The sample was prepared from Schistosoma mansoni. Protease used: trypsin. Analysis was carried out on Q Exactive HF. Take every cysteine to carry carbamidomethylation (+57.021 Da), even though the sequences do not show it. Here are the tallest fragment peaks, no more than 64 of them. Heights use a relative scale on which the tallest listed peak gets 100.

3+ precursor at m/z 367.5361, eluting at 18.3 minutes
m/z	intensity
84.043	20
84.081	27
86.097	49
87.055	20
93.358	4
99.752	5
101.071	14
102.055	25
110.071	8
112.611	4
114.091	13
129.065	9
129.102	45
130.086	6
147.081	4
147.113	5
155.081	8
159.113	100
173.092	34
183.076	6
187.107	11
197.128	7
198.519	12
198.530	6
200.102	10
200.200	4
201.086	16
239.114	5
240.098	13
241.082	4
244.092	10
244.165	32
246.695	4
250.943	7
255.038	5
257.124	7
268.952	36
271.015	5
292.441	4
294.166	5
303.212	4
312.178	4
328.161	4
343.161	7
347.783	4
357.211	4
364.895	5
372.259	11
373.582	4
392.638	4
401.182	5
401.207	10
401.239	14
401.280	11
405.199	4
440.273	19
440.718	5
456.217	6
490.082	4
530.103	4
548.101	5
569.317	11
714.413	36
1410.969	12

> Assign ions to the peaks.
y1 = 147.113; y2 = 244.165; y3 = 372.259; y6 = 714.413; b2 = 187.107; y1-18 = 129.102; y1-17 = 130.086; a2 = 159.113; int. NEV = 343.161; int. EVK = 357.211; immonium E-18 = 84.043; immonium K-17 = 84.081; immonium N = 87.055; immonium E = 102.055

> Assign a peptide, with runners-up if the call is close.
SVAENEVKPK (very high)

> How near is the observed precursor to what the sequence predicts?
The calculated m/z is 367.5364, so the error is -0.8 ppm.

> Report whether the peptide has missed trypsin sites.
It has none.